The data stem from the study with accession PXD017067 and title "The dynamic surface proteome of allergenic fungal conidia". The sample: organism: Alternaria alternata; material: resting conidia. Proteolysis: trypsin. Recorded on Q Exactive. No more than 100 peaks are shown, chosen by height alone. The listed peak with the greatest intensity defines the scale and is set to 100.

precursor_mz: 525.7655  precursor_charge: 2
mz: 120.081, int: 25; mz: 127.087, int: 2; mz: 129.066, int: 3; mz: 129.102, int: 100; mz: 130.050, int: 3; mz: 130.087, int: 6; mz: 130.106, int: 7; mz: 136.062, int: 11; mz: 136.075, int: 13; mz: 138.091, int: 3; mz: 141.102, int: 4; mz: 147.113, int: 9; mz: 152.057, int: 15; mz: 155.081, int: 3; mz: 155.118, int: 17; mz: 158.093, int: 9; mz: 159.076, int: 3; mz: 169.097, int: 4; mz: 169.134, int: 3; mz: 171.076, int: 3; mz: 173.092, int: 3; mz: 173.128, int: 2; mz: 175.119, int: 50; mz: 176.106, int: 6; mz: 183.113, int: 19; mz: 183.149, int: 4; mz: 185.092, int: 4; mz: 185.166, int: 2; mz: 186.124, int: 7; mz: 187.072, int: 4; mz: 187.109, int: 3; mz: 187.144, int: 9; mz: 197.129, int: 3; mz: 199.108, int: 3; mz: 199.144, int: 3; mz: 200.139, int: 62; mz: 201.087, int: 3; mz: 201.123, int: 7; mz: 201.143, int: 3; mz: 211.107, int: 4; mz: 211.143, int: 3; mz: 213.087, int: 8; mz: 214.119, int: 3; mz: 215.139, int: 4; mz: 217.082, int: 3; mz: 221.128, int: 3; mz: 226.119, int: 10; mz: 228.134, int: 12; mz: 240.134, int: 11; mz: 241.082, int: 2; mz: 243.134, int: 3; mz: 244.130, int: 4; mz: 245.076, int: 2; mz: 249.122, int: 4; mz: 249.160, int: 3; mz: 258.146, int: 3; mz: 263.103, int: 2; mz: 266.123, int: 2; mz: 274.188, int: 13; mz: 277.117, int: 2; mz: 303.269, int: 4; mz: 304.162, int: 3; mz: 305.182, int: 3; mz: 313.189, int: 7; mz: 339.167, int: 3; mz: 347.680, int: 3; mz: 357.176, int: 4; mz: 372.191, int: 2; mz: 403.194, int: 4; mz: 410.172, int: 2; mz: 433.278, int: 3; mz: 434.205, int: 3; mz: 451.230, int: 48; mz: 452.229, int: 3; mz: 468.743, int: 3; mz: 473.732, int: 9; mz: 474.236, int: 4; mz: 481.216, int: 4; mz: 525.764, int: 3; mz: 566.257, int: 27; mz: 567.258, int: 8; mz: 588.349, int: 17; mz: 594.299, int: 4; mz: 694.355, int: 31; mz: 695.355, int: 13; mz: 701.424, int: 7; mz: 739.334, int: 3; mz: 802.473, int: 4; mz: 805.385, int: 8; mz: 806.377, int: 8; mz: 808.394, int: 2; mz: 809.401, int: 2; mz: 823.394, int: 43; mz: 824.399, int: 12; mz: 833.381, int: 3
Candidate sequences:
  NLEKDFER	99%
Molecular formula: C45H71N13O16; Monoisotopic mass: 1049.5142 Da; Share of listed intensity explained: 49%; Backbone bonds with an ion: 7 of 7; Observed mass: 1049.516 Da
Fragment assignments: y1 175.12, y2 304.16, y3 451.23, y4 566.26, y5 694.36, y5^2 347.68, y6 823.39, y7^2 468.74, b2 228.13, b3 357.18, y1-NH3 158.09, y3-NH3 434.21, y6-H2O 805.39, y6-H2O^2 403.19, b2-NH3 211.11, b3-H2O 339.17, a2 200.14, precursor^2 525.76, int. LE-CO 215.14, int. EK-H2O 240.13, int. LE 243.13, int. KD 244.13, int. FE-CO 249.12, int. EK 258.15, int. DF 263.10, int. FE 277.12, immonium F 120.08, a2 13C 201.14, y3 13C 452.23, y4 13C 567.26, y5 13C 695.36, y6 13C 824.40